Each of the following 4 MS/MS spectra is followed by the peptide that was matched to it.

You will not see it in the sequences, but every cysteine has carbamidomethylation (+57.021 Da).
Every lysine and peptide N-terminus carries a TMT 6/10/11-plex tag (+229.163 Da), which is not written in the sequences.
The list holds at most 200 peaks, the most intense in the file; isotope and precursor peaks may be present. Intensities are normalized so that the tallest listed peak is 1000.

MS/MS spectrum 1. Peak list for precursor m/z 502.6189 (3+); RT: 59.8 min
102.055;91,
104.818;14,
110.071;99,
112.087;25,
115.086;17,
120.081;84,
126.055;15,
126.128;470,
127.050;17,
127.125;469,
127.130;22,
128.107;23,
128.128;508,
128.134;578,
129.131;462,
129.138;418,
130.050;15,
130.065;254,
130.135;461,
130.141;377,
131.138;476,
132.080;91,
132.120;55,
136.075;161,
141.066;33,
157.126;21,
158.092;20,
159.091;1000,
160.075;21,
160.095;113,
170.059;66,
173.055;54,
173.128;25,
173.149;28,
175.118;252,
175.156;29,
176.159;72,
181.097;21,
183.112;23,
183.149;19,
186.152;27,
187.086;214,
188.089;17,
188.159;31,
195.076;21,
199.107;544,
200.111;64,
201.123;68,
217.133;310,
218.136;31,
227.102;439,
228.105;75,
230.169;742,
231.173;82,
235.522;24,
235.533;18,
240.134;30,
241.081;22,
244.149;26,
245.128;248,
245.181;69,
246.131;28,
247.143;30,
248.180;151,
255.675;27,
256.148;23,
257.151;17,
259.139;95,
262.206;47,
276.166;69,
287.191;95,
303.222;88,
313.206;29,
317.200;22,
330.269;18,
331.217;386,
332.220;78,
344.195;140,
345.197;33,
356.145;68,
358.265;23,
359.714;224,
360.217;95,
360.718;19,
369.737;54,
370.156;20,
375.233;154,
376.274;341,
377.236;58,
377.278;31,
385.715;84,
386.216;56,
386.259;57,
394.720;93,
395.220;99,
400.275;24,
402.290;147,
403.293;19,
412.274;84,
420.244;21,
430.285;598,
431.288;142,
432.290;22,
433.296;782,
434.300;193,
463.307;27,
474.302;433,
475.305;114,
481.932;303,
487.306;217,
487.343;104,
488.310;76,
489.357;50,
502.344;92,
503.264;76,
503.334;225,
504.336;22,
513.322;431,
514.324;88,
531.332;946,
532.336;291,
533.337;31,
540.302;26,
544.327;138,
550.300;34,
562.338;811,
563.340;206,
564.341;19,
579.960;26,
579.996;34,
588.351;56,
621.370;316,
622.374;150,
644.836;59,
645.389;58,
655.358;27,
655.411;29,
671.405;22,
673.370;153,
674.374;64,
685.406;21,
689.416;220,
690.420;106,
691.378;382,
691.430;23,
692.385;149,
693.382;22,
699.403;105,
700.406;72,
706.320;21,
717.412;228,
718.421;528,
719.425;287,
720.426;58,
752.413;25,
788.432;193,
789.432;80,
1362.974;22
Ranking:
1) TVTWPEEGK at M+1	near certain
Formula: C63[13C]8H111N13[15N]2O20
Matched intensity: 71%
Bonds covered: 8 of 8
Residues whose order the peaks leave open: none
Fragment ions: 376.274 y1, 433.296 y2, 562.338 y3, 691.378 y4, 788.432 y5, 394.720 y5 2+, 331.217 b1, 430.285 b2, 531.332 b3, 717.412 b4, 358.265 y1-H2O, 544.327 y3-H2O, 673.370 y4-H2O, 385.715 y5-H2O 2+, 412.274 b2-H2O, 513.322 b3-H2O, 699.403 b4-H2O, 303.222 a1, 402.290 a2, 689.416 a4, 173.128 internal VT-CO, 183.112 internal VT-H2O, 199.107 internal PE-CO, 201.123 internal VT, 227.102 internal PE, 356.145 internal PEE, 102.055 immonium E, 159.091 immonium W, 230.169 tag ion, 126.128 reporter, 127.125 reporter, 127.130 reporter, 128.128 reporter, 128.134 reporter, 129.131 reporter, 129.138 reporter, 130.135 reporter, 130.141 reporter, 131.138 reporter, 160.095 immonium W iso1, 200.111 internal PE-CO iso1, 228.105 internal PE iso1, 231.173 tag ion iso1, 332.220 b1 iso1, 377.278 y1 iso1, 386.216 y5-H2O 2+ iso1, 395.220 y5 2+ iso1, 403.293 a2 iso1, 431.288 b2 iso1, 432.290 b2 iso2, 434.300 y2 iso1, 514.324 b3-H2O iso1, 532.336 b3 iso1, 533.337 b3 iso2, 563.340 y3 iso1, 564.341 y3 iso2, 674.374 y4-H2O iso1, 690.420 a4 iso1, 691.430 a4 iso2, 692.385 y4 iso1, 693.382 y4 iso2, 700.406 b4-H2O iso1, 718.421 b4 iso1, 719.425 b4 iso2, 720.426 b4 iso3, 789.432 y5 iso1

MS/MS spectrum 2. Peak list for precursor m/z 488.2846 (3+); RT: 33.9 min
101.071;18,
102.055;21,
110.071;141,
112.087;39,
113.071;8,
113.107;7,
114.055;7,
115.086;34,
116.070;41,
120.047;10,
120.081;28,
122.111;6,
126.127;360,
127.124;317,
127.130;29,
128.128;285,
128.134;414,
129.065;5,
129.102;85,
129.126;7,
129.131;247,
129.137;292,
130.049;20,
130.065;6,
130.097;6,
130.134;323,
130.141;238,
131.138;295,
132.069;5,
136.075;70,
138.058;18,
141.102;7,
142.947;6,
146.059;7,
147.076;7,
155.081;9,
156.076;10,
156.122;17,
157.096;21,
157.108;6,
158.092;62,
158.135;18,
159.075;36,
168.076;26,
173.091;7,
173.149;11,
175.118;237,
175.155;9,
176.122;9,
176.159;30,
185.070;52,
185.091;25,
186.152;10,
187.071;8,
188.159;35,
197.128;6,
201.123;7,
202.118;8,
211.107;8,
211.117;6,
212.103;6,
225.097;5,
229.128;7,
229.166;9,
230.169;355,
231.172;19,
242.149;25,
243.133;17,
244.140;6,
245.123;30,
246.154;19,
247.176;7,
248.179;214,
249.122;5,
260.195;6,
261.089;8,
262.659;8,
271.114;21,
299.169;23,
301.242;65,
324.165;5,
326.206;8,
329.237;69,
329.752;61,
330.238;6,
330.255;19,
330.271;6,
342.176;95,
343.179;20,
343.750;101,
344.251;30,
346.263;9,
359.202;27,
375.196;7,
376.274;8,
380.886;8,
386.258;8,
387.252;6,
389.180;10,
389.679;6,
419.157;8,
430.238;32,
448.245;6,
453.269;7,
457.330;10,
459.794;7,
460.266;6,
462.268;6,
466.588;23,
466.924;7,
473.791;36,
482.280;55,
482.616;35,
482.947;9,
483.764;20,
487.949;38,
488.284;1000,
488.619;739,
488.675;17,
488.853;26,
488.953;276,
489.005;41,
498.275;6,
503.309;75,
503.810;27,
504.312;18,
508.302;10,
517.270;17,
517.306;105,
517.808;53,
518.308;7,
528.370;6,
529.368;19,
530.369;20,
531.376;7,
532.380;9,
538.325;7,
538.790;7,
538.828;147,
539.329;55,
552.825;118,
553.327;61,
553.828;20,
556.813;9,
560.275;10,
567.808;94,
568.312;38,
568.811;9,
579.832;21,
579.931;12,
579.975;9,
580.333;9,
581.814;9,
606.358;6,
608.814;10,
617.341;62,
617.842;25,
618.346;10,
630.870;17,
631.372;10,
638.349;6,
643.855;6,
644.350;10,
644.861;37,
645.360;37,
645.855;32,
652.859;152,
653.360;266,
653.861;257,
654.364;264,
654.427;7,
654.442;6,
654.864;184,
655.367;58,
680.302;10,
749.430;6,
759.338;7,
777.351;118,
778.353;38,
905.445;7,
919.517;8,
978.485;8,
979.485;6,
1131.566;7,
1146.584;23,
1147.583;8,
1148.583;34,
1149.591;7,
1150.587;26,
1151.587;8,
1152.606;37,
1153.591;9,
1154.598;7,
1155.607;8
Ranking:
1) VKPM(diox)SAPSR	very likely
Formula: C57[13C]8H113N15[15N]2O18S
Matched intensity: 65%
Bonds covered: 7 of 8
Residues whose order the peaks leave open: P7-S8
Fragment ions: 175.118 y1, 359.202 y3, 430.238 y4, 517.270 y5, 680.302 y6, 777.351 y7, 389.180 y7 2+, 567.808 y8 2+, 329.237 b1, 343.750 b2 2+, 473.791 b4 2+, 517.306 b5 2+, 552.825 b6 2+, 644.861 b8 2+, 157.108 y1-H2O, 158.092 y1-NH3, 244.140 y2-H2O, 245.123 y2-NH3, 342.176 y3-NH3, 759.338 y7-H2O, 508.302 b5-H2O 2+, 301.242 a1, 482.280 precursor-H2O 3+, 488.284 precursor 3+, 419.157 internal PM(diox)SA, 618.346 internal KPM(diox), 112.087 immonium R-NH3, 230.169 tag ion, 126.127 reporter, 127.124 reporter, 127.130 reporter, 128.128 reporter, 128.134 reporter, 129.126 reporter, 129.131 reporter, 129.137 reporter, 130.134 reporter, 130.141 reporter, 131.138 reporter, 176.122 y1 iso1, 231.172 tag ion iso1, 330.238 b1 iso1, 343.179 y3-NH3 iso1, 344.251 b2 2+ iso1, 389.679 y7 2+ iso1, 482.616 precursor-H2O 3+ iso1, 482.947 precursor-H2O 3+ iso2, 488.619 precursor 3+ iso1, 488.953 precursor 3+ iso2, 517.808 b5 2+ iso1, 518.308 b5 2+ iso2, 553.327 b6 2+ iso1, 553.828 b6 2+ iso2, 568.312 y8 2+ iso1, 568.811 y8 2+ iso2, 645.360 b8 2+ iso1, 778.353 y7 iso1

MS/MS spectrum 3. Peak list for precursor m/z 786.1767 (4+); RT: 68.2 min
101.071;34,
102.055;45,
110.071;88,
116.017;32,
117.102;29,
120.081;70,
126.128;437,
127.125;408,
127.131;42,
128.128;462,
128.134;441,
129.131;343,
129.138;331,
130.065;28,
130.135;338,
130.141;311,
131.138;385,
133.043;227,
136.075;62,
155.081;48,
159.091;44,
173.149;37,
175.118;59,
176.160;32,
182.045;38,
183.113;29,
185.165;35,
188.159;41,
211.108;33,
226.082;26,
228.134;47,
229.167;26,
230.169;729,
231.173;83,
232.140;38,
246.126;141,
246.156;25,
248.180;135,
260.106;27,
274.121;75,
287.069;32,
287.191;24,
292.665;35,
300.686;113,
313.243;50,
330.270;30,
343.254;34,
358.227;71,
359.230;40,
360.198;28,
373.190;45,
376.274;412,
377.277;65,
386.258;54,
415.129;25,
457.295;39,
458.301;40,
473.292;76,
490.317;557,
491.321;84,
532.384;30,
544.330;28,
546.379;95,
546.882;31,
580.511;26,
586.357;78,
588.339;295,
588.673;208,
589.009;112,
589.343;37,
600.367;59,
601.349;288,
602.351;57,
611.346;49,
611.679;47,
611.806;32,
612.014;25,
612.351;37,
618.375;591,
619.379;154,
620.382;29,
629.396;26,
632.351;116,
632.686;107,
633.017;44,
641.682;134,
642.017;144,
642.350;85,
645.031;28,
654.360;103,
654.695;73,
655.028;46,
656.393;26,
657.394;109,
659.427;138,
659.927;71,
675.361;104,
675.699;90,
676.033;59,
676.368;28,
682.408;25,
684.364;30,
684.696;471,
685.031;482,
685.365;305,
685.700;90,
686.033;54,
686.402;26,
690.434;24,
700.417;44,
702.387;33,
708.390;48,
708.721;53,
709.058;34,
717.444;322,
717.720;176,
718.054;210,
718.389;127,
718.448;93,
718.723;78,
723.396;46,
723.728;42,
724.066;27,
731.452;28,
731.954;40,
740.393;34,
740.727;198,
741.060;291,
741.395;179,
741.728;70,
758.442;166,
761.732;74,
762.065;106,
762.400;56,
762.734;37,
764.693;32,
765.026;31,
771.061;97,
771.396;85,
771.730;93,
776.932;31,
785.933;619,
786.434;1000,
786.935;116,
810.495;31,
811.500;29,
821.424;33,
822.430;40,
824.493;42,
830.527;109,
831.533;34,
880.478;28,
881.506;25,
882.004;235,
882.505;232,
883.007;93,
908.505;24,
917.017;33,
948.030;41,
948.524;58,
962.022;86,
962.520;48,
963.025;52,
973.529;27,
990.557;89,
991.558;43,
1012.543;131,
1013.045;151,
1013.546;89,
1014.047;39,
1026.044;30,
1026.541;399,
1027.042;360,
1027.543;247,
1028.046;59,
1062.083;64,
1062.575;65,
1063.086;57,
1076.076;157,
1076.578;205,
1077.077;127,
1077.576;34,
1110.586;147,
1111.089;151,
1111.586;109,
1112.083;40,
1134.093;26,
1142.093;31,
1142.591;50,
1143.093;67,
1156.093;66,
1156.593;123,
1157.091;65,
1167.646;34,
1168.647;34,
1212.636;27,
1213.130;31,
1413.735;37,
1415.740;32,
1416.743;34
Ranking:
1) FKKPEGSWDCEVCLVQNK at M+1	near certain
Formula: C129[13C]16H230N30[15N]4O38S2
Matched intensity: 67%
Bonds covered: 13 of 17
Residues whose order the peaks leave open: F1-K3, P4-E5, G6-S7
Fragment ions: 376.274 y1, 490.317 y2, 618.375 y3, 717.444 y4, 830.527 y5, 990.557 y6, 546.379 b3 2+, 659.427 b5 2+, 731.452 b7 2+, 824.493 b8 2+, 882.004 b9 2+, 588.339 b9 3+, 962.022 b10 2+, 641.682 b10 3+, 1026.541 b11 2+, 684.696 b11 3+, 1076.076 b12 2+, 717.720 b12 3+, 1156.093 b13 2+, 771.061 b13 3+, 1212.636 b14 2+, 473.292 y2-NH3, 600.367 y3-H2O, 601.349 y3-NH3, 700.417 y4-NH3, 973.529 y6-NH3, 785.933 precursor 4+, 228.134 internal VQ, 246.126 internal CL-CO, 260.106 internal VC, 274.121 internal CL, 373.190 internal VCL, 101.071 immonium Q, 102.055 immonium E, 120.081 immonium F, 133.043 immonium C(cam), 159.091 immonium W, 230.169 tag ion, 126.128 reporter, 127.125 reporter, 127.131 reporter, 128.128 reporter, 128.134 reporter, 129.131 reporter, 129.138 reporter, 130.135 reporter, 130.141 reporter, 131.138 reporter, 231.173 tag ion iso1, 377.277 y1 iso1, 491.321 y2 iso1, 546.882 b3 2+ iso1, 588.673 b9 3+ iso1, 589.009 b9 3+ iso2, 589.343 b9 3+ iso3, 602.351 y3-NH3 iso1, 619.379 y3 iso1, 620.382 y3 iso2, 642.017 b10 3+ iso1, 642.350 b10 3+ iso2, 659.927 b5 2+ iso1, 685.031 b11 3+ iso1, 685.365 b11 3+ iso2, 685.700 b11 3+ iso3, 718.054 b12 3+ iso1, 718.389 b12 3+ iso2, 718.723 b12 3+ iso3, 731.954 b7 2+ iso1, 771.396 b13 3+ iso1, 771.730 b13 3+ iso2, 831.533 y5 iso1, 882.505 b9 2+ iso1, 883.007 b9 2+ iso2, 962.520 b10 2+ iso1, 963.025 b10 2+ iso2, 991.558 y6 iso1, 1027.042 b11 2+ iso1, 1027.543 b11 2+ iso2, 1028.046 b11 2+ iso3, 1076.578 b12 2+ iso1, 1077.077 b12 2+ iso2, 1077.576 b12 2+ iso3, 1156.593 b13 2+ iso1, 1157.091 b13 2+ iso2, 1213.130 b14 2+ iso1

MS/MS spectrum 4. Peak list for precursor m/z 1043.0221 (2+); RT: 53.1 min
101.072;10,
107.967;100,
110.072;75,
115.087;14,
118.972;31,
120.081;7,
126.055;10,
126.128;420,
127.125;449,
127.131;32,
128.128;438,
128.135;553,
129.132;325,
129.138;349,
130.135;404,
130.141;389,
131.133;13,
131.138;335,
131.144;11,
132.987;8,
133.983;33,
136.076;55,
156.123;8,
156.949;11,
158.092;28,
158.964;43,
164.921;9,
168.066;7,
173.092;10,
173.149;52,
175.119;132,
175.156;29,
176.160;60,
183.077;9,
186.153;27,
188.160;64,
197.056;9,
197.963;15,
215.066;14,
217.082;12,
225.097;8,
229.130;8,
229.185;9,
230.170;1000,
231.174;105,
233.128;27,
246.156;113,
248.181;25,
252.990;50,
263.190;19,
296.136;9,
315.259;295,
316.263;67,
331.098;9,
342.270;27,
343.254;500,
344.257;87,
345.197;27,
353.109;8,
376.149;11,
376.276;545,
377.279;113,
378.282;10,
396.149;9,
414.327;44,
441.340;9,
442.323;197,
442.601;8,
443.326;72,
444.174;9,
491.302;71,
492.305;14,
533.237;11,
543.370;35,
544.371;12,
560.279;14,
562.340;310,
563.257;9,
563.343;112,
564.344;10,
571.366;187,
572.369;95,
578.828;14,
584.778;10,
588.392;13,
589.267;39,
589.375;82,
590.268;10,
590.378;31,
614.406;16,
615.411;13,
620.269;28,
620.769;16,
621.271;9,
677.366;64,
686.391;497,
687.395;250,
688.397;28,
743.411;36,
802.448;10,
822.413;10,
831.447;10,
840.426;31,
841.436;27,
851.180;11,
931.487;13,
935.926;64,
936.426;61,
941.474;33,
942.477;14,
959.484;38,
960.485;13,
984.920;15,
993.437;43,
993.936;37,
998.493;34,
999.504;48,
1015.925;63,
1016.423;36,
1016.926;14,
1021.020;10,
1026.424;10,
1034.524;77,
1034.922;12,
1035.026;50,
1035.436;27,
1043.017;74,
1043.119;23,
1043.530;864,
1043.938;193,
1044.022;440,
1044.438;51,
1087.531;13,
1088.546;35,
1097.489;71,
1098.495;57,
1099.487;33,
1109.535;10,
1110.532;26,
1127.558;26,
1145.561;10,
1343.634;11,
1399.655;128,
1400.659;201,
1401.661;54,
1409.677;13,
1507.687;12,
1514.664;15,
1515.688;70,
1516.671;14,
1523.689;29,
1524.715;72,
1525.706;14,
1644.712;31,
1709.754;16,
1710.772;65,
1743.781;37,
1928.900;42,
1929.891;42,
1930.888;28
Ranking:
1) IVEN(deam)GSEQGTYDADK	near certain
Formula: C83[13C]8H143N19[15N]2O34
Matched intensity: 68%
Bonds covered: 13 of 14
Residues whose order the peaks leave open: S6-E7
Fragment ions: 376.276 y1, 491.302 y2, 562.340 y3, 677.366 y4, 840.426 y5, 941.474 y6, 998.493 y7, 1399.655 y11, 1514.664 y12, 343.254 b1, 442.323 b2, 571.366 b3, 686.391 b4, 743.411 b5, 959.484 b7, 1087.531 b8, 1523.689 b12, 1709.754 b14, 822.413 y5-H2O, 1109.535 y8-NH3, 315.259 a1, 414.327 a2, 543.370 a3, 931.487 a7, 1043.017 precursor 2+, 217.082 internal SE, 101.072 immonium Q, 136.076 immonium Y, 230.170 tag ion, 126.128 reporter, 127.125 reporter, 127.131 reporter, 128.128 reporter, 128.135 reporter, 129.132 reporter, 129.138 reporter, 130.135 reporter, 130.141 reporter, 131.133 reporter, 131.138 reporter, 131.144 reporter, 231.174 tag ion iso1, 316.263 a1 iso1, 344.257 b1 iso1, 377.279 y1 iso1, 378.282 y1 iso2, 443.326 b2 iso1, 492.305 y2 iso1, 544.371 a3 iso1, 563.343 y3 iso1, 564.344 y3 iso2, 572.369 b3 iso1, 687.395 b4 iso1, 688.397 b4 iso2, 841.436 y5 iso1, 942.477 y6 iso1, 960.485 b7 iso1, 1400.659 y11 iso1, 1401.661 y11 iso2

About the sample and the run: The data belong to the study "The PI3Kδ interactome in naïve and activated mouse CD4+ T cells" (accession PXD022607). The specimen is from Mus musculus. Experimental condition: material: CD4+ T cell blasts; extract: streptavidin affinity purification; mixed: p110δ-AviTag vs control pull-down, unstimulated vs TCR-stimulated. Peptides were generated by digestion with trypsin. Data were collected with HCD fragmentation on Q Exactive Plus.